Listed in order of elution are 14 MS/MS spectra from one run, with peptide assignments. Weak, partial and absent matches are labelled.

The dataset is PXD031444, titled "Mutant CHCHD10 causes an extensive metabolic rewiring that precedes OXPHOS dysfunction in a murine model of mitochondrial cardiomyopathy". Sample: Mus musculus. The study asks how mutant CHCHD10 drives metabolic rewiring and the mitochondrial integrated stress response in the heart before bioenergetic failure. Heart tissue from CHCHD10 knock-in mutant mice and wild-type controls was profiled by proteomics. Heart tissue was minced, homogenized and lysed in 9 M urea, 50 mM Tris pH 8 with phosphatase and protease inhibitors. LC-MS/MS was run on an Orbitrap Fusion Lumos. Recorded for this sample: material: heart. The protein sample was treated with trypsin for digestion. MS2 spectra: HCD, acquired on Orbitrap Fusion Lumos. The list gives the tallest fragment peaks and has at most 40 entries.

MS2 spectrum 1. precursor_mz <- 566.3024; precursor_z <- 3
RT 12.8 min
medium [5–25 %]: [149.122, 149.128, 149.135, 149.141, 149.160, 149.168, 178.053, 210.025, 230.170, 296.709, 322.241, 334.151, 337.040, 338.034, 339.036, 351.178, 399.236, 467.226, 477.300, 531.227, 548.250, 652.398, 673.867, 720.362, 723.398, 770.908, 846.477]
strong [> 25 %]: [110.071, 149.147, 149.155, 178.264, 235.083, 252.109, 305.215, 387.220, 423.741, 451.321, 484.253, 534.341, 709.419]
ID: NHVAGQMLHGGGSK[+304.2071] (good)
Peak assignments: imm(H) at 110.071, b2-NH3 at 235.083, b2 at 252.109, tag ion at 305.215, b3-NH3 at 334.151, b3 at 351.178, y6^2+ at 423.741, y1 at 451.321, y4 at 652.398, y11^2+ at 673.867, y5 at 709.419, y12^2+ at 723.398, y6 at 846.477

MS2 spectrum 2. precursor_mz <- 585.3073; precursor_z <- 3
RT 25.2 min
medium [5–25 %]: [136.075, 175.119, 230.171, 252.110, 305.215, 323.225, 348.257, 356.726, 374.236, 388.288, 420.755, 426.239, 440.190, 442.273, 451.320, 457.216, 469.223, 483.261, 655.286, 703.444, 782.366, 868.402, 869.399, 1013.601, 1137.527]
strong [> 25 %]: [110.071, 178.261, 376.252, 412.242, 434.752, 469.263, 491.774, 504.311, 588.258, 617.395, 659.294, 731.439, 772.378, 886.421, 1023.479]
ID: [+304.2071]-AQINHNIAMQN[-17.0265]GR (tentative); or [+304.2071]-AQINHNIAMQ[-17.0265]NGR (speculative)
The doubt is over which residue is modified.
Peak assignments (first sequence): imm(H) at 110.071, y1 at 175.119, int NH at 252.110, tag ion at 305.215, a1 at 348.257, b1 at 376.252, b5-NH3^2+ at 426.239, b5^2+ at 434.752, y4-NH3 at 440.190, y4 at 457.216, b6-NH3^2+ at 483.261, b6^2+ at 491.774, b2 at 504.311, y5 at 588.258, b3 at 617.395, y6 at 659.294, a4 at 703.444, b4 at 731.439, y7 at 772.378, y8-NH3 at 869.399, y8 at 886.421, y9 at 1023.479, y10 at 1137.527

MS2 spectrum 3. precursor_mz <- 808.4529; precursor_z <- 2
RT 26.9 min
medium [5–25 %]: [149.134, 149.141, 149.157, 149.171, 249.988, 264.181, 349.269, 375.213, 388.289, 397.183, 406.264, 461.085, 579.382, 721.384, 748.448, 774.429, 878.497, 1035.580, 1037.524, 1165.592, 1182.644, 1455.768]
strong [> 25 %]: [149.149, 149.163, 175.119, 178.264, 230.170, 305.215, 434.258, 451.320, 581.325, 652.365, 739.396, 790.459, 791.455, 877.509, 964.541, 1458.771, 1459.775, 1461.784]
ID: [+304.2071]-EFASP[+15.9949]GQQK[+304.2071] (fair)
Peak assignments: tag ion at 305.215, a1 at 406.264, b1 at 434.258, y1 at 451.320, y2 at 579.382, b2 at 581.325, b3 at 652.365, b4-H2O at 721.384, b4 at 739.396, y5 at 877.509, y6 at 964.541, y7 at 1035.580, b7 at 1037.524, b8 at 1165.592, y8 at 1182.644

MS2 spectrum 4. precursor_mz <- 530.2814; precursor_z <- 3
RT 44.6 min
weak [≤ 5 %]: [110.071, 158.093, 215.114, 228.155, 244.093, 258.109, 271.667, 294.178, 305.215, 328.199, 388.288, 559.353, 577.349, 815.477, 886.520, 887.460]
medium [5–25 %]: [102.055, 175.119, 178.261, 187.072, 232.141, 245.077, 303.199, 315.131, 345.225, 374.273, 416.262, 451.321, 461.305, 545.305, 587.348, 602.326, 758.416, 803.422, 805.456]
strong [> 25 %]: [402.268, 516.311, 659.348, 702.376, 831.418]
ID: [+304.2071]-VNS[-18.0106]DEVGGEALGR (fair); or [+304.2071]-VNSD[-18.0106]EVGGEALGR (speculative)
The doubt is over which residue is modified.
Peak assignments (first sequence): imm(E) at 102.055, y1-NH3 at 158.093, y1 at 175.119, int GE at 187.072, y2-NH3 at 215.114, y2 at 232.141, int GGE at 244.093, int DE at 245.077, int GEA at 258.109, tag ion at 305.215, int GGEA at 315.131, y3-NH3 at 328.199, y3 at 345.225, y4 at 416.262, y5 at 545.305, a3 at 559.353, b3 at 587.348, y6 at 602.326, y7 at 659.348, b4 at 702.376, y8 at 758.416, a5 at 803.422, b5 at 831.418, y9 at 887.460

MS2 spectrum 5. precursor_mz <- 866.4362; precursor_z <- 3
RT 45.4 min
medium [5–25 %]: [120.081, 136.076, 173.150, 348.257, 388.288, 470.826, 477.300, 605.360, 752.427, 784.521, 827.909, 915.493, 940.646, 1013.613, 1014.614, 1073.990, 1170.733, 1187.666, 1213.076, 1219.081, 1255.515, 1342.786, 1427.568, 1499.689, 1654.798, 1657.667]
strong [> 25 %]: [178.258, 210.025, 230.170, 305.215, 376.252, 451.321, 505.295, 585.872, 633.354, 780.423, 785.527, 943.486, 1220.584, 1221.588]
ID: not identified

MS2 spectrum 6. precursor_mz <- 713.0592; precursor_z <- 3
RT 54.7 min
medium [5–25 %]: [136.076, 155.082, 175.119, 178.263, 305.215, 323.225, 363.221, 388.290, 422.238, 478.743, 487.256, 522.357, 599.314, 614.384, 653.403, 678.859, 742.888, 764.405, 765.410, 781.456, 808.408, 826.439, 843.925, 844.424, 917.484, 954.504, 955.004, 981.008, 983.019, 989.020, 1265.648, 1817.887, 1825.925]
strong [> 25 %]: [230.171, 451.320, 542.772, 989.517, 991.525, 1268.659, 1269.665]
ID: [+304.2071]-DN[-17.0265]GIRPSSLEQMAK[+304.2071] (speculative)
Peak assignments: tag ion at 305.215, b5^2+ at 422.238, y1 at 451.320, y2 at 522.357, y3 at 653.403, b10^2+ at 678.859, b11^2+ at 742.888, y4 at 781.456, b12^2+ at 808.408, b5-NH3 at 826.439, b13^2+ at 843.925, b13^2+ M+1 at 844.424

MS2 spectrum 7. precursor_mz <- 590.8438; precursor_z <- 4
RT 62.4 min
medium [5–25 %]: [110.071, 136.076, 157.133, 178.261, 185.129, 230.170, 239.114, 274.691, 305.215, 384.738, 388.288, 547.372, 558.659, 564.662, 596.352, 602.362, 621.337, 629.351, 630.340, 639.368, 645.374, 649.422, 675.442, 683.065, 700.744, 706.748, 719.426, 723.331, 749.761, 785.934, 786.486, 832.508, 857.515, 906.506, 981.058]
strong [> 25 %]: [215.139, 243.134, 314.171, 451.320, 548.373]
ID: LEALELK[+304.2071]EC[+57.0215]LAHTPK[+304.2071] (firm)
Peak assignments: imm(H) at 110.071, int AL-CO at 157.133, int AL at 185.129, a2 at 215.139, int HT at 239.114, b2 at 243.134, y2^2+ at 274.691, tag ion at 305.215, b3 at 314.171, y4-H2O^2+ at 384.738, y1 at 451.320, y2 at 548.373, y9^3+ at 564.662, y10^3+ at 602.362, y8-H2O^2+ at 621.337, y8^2+ at 630.340, y11^3+ at 645.374, y3 at 649.422, y12^3+ at 683.065, y13^3+ at 706.748, y14^3+ at 749.761, y4 at 786.486, y5 at 857.515

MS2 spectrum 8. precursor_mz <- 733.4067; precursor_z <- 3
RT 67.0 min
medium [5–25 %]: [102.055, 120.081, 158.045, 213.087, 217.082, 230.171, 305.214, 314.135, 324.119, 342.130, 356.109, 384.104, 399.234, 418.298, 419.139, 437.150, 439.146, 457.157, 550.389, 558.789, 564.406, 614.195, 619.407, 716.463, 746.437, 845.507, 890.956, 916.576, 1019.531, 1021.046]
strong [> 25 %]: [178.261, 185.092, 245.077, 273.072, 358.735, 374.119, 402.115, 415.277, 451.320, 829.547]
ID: unassigned

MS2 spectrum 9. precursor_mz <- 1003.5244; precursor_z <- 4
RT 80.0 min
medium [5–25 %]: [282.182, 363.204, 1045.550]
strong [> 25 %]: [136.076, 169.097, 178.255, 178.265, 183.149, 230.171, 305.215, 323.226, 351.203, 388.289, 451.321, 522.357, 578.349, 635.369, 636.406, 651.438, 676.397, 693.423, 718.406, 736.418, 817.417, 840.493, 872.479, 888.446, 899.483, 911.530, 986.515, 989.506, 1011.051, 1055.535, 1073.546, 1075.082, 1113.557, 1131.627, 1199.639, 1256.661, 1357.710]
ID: [+304.2071]-TTAGTYSSPPPASYSTLQAPALSVTGPITANSEQIAR as its M+1 isotope (good)
Peak assignments: imm(Y) at 136.076, int PA at 169.097, int PAL at 282.182, tag ion at 305.215, int PPPA at 363.204, b3 at 578.349, b4 at 635.369, b5-H2O at 718.406, b5 at 736.418, y7 at 817.417, b6 at 899.483, b7 at 986.515, y9 at 989.506, a8 at 1045.550, b8-H2O at 1055.535, b8 at 1073.546, y11 at 1199.639, y12 at 1256.661, y13 at 1357.710

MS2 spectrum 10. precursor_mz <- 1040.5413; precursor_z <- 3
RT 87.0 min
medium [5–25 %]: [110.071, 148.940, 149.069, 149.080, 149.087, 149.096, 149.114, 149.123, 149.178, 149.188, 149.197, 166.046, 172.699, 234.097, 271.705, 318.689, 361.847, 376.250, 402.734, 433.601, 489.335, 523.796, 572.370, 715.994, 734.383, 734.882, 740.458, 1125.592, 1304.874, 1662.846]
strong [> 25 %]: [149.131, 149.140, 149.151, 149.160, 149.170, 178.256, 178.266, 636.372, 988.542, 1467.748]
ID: [+304.2071]-ALM[+15.9949]PALEELTFDPSSAHPSLVVSSSGR as its M+1 isotope (good)
Peak assignments: imm(H) at 110.071, b1 at 376.250, y8^2+ at 402.734, b2 at 489.335, b3-CH4SO at 572.370, b3 at 636.372, y15^2+ at 734.383, y15^2+ M+1 at 734.882, b5-CH4SO at 740.458, y10 at 988.542, y11 at 1125.592, y15 at 1467.748

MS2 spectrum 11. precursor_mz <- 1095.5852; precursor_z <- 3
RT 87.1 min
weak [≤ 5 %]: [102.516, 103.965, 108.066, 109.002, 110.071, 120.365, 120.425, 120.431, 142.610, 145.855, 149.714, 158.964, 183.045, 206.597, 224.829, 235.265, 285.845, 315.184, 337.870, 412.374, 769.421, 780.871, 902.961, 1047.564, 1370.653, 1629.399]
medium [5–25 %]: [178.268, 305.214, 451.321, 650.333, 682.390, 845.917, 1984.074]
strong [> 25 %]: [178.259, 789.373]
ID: [+304.2071]-LLQDDSAHDYDLIIIGGGSGGLSC[+57.0215]AK[+304.2071] as its M+1 isotope (good)
Peak assignments: imm(H) at 110.071, tag ion at 305.214, y1 at 451.321, b9^2+ at 650.333, y3 at 682.390, y4 at 769.421, b11^2+ at 789.373, b12^2+ at 845.917, b7 at 1047.564

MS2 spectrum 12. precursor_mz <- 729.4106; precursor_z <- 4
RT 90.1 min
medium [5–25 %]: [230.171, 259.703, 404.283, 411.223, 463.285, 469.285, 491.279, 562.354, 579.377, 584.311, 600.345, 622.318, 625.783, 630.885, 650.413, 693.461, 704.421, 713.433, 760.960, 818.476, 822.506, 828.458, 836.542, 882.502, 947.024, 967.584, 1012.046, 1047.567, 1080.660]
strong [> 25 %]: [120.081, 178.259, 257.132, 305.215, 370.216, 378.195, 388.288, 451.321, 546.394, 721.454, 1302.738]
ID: K[+304.2071]LFEAEEQDLFK[+304.2071]DIQSLPR (firm)
Peak assignments: imm(F) at 120.081, tag ion at 305.215, b2 at 546.394, y5 at 600.345, y8^2+ at 630.885, b3 at 693.461, y9^2+ at 704.421, y6 at 713.433, y10^2+ at 760.960, y11^2+ at 818.476, b4 at 822.506, y7 at 828.458, y12^2+ at 882.502, y13^2+ at 947.024

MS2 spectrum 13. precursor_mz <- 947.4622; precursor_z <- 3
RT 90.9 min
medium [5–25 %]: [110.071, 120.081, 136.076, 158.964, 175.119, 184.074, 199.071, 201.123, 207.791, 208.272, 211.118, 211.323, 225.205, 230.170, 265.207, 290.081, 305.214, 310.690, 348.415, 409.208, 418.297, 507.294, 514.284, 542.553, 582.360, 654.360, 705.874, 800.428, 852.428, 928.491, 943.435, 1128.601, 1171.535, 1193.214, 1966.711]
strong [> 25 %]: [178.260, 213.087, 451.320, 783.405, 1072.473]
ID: [+304.2071]-AMFEC[+57.0215]EVSEPDITVQW[+31.9898]MK[+304.2071] (good)
Peak assignments: imm(F) at 120.081, int TV at 201.123, int PD at 213.087, int EC[+57.0215] at 290.081, tag ion at 305.214, y1 at 451.320, b2 at 507.294, y5^2+ at 514.284, y2 at 582.360, b3 at 654.360, b4 at 783.405, y3 at 800.428, y4 at 928.491, b5 at 943.435, b6 at 1072.473, y6 at 1128.601, b7 at 1171.535

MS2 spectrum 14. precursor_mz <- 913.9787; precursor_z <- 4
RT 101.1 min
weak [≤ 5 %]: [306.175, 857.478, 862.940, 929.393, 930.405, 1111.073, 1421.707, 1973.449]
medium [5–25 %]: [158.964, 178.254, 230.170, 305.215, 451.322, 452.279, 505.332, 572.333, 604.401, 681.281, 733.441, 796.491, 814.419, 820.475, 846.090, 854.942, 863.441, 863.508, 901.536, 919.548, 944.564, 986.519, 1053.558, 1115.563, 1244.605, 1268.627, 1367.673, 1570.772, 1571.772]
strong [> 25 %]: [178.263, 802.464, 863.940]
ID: [+304.2071]-SLVESVPTPSMN[+0.9840]K[+304.2071]ESNVEEEVWHFLR (good); or [+304.2071]-SLVESVPTPSMNK[+304.2071]ESN[+0.9840]VEEEVWHFLR (speculative)
The doubt is over which residue is modified.
Peak assignments (first sequence): tag ion at 305.215, b2 at 505.332, y4 at 572.333, b3 at 604.401, b4 at 733.441, b5-H2O at 802.464, b5 at 820.475, y18^3+ at 846.090, y6 at 857.478, b6-H2O at 901.536, b6 at 919.548, y7 at 986.519, y14^2+ at 1053.558, y15^2+ at 1111.073, y8 at 1115.563, y9 at 1244.605, y18^2+ at 1268.627, y20^2+ at 1367.673